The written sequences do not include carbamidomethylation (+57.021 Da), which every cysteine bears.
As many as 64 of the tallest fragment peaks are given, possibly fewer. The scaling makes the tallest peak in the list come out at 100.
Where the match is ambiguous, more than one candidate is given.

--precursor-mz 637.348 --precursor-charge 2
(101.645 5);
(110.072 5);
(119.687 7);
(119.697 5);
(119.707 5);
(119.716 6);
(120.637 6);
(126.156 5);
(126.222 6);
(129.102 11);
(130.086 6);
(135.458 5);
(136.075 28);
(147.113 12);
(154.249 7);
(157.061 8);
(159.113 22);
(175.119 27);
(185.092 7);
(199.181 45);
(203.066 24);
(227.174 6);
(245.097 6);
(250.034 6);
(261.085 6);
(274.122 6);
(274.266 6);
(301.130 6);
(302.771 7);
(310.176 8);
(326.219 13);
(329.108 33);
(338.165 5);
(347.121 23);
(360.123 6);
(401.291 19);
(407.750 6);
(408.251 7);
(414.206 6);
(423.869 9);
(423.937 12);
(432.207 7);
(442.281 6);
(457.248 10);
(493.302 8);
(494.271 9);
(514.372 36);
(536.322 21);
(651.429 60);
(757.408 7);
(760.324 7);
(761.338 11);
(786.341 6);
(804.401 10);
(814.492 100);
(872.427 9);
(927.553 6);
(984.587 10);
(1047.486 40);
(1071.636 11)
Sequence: SDSGIYHLLLR, probability 99%
Elemental formula: C57H92N16O17 | Protein match: Bent, isoform F (bt, D1YSG0) | Protein positions: 5930-5940 | Organism: Drosophila melanogaster | Measured neutral mass: 1272.681 Da | Stretches of unproven order: S1-D2
Peak annotations: imm H at 110.072, imm Y at 136.075, y1 at 175.119, int. LL-CO at 199.181, b2 at 203.066, int. LL at 227.174, int. YH at 301.130, y5++ at 326.219, b4-H2O at 329.108, b4 at 347.121, y3 at 401.291, y6++ at 407.750, y4 at 514.372, y9++ at 536.322, y5 at 651.429, b7 at 760.324, y6 at 814.492, y8 at 984.587, y9 at 1071.636

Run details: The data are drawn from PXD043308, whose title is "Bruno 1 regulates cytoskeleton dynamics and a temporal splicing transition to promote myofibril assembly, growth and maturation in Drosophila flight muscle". The analysed material came from Drosophila melanogaster. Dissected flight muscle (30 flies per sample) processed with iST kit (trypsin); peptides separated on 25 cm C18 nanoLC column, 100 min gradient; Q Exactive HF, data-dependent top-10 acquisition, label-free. Sample details: material: flight muscle. Proteins were subjected to digestion with trypsin. Instrument used: Q Exactive HF. Fragmentation used: HCD.